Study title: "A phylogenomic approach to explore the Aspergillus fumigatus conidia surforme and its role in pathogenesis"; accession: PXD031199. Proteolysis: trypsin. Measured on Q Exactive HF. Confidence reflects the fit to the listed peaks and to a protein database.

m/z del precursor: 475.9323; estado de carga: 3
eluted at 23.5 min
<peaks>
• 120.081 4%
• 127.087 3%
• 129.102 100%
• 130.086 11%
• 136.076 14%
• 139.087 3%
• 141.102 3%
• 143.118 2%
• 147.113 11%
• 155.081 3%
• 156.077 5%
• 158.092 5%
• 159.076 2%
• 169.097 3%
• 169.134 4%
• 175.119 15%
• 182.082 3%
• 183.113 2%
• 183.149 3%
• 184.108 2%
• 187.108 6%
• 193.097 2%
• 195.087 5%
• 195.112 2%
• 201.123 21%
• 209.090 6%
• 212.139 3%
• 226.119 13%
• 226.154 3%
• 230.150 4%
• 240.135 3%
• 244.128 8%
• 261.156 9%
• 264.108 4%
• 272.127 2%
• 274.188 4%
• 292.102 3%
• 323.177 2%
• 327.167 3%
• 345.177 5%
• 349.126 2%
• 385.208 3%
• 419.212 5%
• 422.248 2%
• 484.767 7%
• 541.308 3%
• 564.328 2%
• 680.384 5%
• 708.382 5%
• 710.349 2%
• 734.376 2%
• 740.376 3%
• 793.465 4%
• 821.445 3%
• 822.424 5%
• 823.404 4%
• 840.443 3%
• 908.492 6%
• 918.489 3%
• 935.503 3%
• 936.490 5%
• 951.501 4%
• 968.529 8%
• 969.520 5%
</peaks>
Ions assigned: 147.113 = y1 +K; 261.156 = y2 +N; 968.529 = y9; 484.767 = y9^2; 541.308 = y10^2 +L; 230.150 = b2 +TK; 345.177 = b3 +D; 969.520 = b9; 129.102 = y1-18; 130.086 = y1-17; 244.128 = y2-17; 212.139 = b2-18; 327.167 = b3-18; 951.501 = b9-18
Candidate: TKDLPNRSGPVNK
Reliability: 99%
Formula: C60H104N20O20; Calculated mass: 1424.7736 Da; Precursor error: +1.0 ppm